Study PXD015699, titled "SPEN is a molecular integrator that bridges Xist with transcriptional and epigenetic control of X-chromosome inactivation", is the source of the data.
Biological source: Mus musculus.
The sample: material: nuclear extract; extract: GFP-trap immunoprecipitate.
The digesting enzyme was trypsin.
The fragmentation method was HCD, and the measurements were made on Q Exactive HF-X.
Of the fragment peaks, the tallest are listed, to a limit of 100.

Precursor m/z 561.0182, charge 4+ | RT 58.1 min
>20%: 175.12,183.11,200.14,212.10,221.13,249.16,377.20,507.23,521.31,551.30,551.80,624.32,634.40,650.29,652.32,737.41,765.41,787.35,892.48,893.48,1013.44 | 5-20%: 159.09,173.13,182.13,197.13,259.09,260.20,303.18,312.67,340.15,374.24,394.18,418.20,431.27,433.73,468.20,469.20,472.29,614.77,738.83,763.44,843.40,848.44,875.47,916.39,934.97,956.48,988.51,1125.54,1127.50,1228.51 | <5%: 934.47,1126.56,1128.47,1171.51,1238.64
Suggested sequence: SRGFGFITFTNPEHASDAMR
Confidence: 99%
Other contenders: n/a
Calculated monoisotopic mass: 2240.0433 Da
Explained intensity: 43%
Bonds covered: 11 of 19
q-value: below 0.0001
Protein: RNA-binding protein 3 (Rbm3, O89086)
Residues: 46-65
Neutral mass: 2240.044 Da
Order taken from the database: S1-F6, A15-D17, A18-M19
What each peak is: y1+ (175.12), y3+ (377.20), y7++ (394.18), b8++ (433.73), y9++ (507.23), y11++ (614.77), a6+ (624.32), y6+ (650.29), b6+ (652.32), a7+ (737.41), y13++ (738.83), b7+ (765.41), y7+ (787.35), b8-H2O+ (848.44), y8+ (916.39), y9+ (1013.44), y10+ (1127.50)
Another precursor seems to contribute: QVEEIFNLK (2+), giving y2+ (260.20), y3+ (374.24), y4+ (521.31), y5+ (634.40), y6+ (763.44), y7+ (892.48)